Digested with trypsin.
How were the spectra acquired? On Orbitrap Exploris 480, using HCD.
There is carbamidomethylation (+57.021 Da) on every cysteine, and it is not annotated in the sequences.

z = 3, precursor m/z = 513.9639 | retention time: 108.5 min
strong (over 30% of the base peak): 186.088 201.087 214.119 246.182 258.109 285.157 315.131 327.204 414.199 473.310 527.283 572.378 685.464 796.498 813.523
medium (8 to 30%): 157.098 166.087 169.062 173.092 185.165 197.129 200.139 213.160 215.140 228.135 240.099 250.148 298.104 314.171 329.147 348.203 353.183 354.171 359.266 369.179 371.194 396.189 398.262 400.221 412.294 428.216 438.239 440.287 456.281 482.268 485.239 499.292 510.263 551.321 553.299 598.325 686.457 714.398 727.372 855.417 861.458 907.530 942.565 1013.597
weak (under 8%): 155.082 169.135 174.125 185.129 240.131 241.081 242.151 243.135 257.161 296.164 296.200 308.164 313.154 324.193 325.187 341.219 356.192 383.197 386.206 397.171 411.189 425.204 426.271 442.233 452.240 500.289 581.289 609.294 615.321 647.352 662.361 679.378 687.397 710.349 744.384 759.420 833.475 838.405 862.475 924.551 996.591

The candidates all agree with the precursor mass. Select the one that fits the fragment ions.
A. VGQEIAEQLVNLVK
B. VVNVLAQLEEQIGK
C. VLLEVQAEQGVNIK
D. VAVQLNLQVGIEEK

A = VGQEIAEQLVNLVK. Matched fragment ions of the b and y series: 15 for A, 0 for B, 2 for C and 0 for D.

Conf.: firm, 99%
Peak annotations:
* 157.098 = b2
* 173.092 = AE-CO internal
* 185.129 = IA internal
* 185.165 = LV-CO internal
* 186.088 = GQ internal
* 200.139 = NL-CO internal
* 201.087 = AE internal
* 213.160 = LV internal
* 214.119 = VN internal
* 215.140 = EI-CO internal
* 228.135 = NL internal
* 240.099 = QE-H2O internal
* 242.151 = QL internal
* 243.135 = EI internal
* 246.182 = y2
* 257.161 = a3
* 258.109 = QE internal
* 285.157 = b3
* 296.164 = EIA-H2O internal
* 314.171 = EIA internal
* 315.131 = GQE internal
* 327.204 = LVN internal
* 329.147 = AEQ internal
* 341.219 = QLV internal
* 353.183 = QEI-H2O internal
* 359.266 = y3
* 371.194 = QEI internal
* 386.206 = a4
* 396.189 = b4-H2O
* 397.171 = b4-NH3
* 414.199 = b4
* 426.271 = VNLV internal
* 428.216 = GQEI internal
* 440.287 = LVNL internal
* 442.233 = QEIA internal
* 456.281 = y4-NH3
* 473.310 = y4
* 499.292 = a5
* 510.263 = b5-NH3
* 527.283 = b5
* 572.378 = y5
* 581.289 = b6-NH3
* 598.325 = b6
* 685.464 = y6
* 727.372 = b7
* 796.498 = y7-NH3
* 813.523 = y7
* 838.405 = b8-NH3
* 855.417 = b8
* 924.551 = y8-H2O
* 942.565 = y8
* 1013.597 = y9